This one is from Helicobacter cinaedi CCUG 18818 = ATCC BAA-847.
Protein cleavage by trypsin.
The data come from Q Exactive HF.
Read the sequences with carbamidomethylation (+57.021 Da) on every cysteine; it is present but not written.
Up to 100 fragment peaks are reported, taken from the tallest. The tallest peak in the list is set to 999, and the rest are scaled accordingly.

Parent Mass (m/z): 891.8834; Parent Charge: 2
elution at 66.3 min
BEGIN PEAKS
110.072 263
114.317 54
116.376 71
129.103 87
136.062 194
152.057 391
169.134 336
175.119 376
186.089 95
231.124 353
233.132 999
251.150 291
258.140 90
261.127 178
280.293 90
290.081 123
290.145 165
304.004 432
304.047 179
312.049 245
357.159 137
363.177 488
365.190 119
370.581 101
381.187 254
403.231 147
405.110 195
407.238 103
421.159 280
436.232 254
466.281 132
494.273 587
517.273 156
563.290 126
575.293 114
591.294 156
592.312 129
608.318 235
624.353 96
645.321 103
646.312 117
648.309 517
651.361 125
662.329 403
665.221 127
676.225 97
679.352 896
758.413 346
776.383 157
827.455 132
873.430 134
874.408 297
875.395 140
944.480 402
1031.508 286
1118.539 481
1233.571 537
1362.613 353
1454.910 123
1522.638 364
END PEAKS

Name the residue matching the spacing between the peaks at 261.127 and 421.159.
The residue mass of cysteine (C) with carbamidomethylation is 160.031, which matches the gap of 160.032.

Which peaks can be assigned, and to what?
175.12 = y1+, 290.15 = y2+, 403.23 = y3+, 517.27 = y4+, 645.32 = y5+, 758.41 = y6+, 944.48 = y8+, 1031.51 = y9+, 1118.54 = y10+, 1233.57 = y11+, 1362.61 = y12+, 1522.64 = y13+, 261.13 = b2+, 421.16 = b3+, 665.22 = b5+, 357.16 = b3-CH4SO+, 233.13 = a2+, 405.11 = int. CED

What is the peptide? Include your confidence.
M[+15.9949]ICEDSSGELQNLDR - 0.99

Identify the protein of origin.
Lysozyme inhibitor LprI-like N-terminal domain-containing protein (HCBAA847_1487, A0AAI8MJM9), residues 42 to 56; it is shared, with other genes numbering 3.

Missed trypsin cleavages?
Zero missed sites.

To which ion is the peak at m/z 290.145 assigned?
The peak at m/z 290.145 is assigned to y2+, which represents the last 2 residues (DR), charge 1+.

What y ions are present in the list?
y1, y2, y3, y4, y5, y6, y8, y9, y10, y11, y12 and y13.